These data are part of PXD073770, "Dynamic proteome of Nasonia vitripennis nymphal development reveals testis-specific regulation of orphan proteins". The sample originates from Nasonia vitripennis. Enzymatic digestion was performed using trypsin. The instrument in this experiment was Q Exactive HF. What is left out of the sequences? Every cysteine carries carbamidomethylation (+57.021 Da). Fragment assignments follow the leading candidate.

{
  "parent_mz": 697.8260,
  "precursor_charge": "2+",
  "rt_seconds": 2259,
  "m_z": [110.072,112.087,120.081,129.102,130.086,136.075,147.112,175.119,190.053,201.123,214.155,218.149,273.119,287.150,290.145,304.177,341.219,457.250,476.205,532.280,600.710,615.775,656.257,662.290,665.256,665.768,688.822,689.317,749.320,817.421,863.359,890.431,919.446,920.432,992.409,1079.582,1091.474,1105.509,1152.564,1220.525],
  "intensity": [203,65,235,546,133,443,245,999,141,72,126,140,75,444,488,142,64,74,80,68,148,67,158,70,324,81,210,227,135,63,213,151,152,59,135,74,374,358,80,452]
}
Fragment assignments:
* 175.12 = y1
* 290.15 = y2
* 476.21 = y4
* 662.29 = y5
* 749.32 = y6
* 863.36 = y7
* 992.41 = y8
* 1091.47 = y9
* 304.18 = b2
* 532.28 = b4
* 919.45 = b7
* 1105.51 = b9
* 1220.53 = b10
* 273.12 = y2-NH3
* 615.78 = y10-NH3^2
* 287.15 = b2-NH3
* 688.82 = p-H2O^2
* 689.32 = p-NH3^2
* 112.09 = Imm-R-NH3
* 120.08 = Imm-F
Plausible peptides:
- FRVENSWGEDR - 0.99
Calculated mass: 1393.6375 Da
Precursor mass error: -0.0 ppm
Matched intensity: 60%
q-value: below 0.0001
Taxon: Nasonia vitripennis
Measured neutral mass: 1393.637 Da